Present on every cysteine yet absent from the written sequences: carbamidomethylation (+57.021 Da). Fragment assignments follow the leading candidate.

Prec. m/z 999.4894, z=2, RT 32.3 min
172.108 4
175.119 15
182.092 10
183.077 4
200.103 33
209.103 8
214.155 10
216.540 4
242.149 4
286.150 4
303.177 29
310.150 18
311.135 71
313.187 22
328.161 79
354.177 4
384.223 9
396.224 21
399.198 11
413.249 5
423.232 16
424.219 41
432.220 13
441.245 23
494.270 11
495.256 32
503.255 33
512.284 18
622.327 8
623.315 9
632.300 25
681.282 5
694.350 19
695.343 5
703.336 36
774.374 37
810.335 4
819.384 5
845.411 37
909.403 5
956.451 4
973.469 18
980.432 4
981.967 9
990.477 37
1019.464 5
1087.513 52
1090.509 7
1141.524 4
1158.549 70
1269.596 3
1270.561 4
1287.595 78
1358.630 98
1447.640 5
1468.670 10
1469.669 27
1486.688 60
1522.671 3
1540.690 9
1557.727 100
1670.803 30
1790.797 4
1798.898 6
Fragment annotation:
- 175.119: y1
- 303.177: y2
- 432.220: y3
- 503.255: y4
- 632.300: y5
- 703.336: y6
- 774.374: y7
- 845.411: y8
- 973.469: y9
- 1087.513: y10
- 1158.549: y11
- 1287.595: y12
- 1358.630: y13
- 1486.688: y14
- 1557.727: y15
- 1670.803: y16
- 200.103: b2
- 328.161: b3
- 441.245: b4
- 512.284: b5
- 286.150: y2-NH3
- 956.451: y9-NH3
- 1141.524: y11-NH3
- 1270.561: y12-NH3
- 1468.670: y14-H2O
- 1469.669: y14-NH3
- 1540.690: y15-NH3
- 182.092: b2-H2O
- 183.077: b2-NH3
- 310.150: b3-H2O
- 311.135: b3-NH3
- 423.232: b4-H2O
- 424.219: b4-NH3
- 494.270: b5-H2O
- 495.256: b5-NH3
- 622.327: b6-H2O
- 623.315: b6-NH3
- 694.350: b7-NH3
- 172.108: a2
- 413.249: a4
- 990.477: precursor-H2O 2+
- 214.155: internal QI-CO
- 242.149: internal QI
- 313.187: internal AQI
- 384.223: internal AQIA
Match: QAQIAQAEANQAAAEAEQR - 99%
Modified residues: none; Monoisotopic mass: 1996.9562 Da; Error: +4.0 ppm; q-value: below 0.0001; Protein: Membrane protein (Partial) putative signaling pathway G-protein coupled receptor protein (FRAAL0521, Q0RTA5); Residues: 178-196; Stretches of unproven order: Q1-A2

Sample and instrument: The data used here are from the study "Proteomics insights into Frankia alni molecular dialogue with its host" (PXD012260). Sample organism: Frankia alni ACN14a. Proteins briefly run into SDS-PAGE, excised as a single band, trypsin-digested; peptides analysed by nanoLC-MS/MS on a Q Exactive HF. The peptides come from proteins digested with trypsin.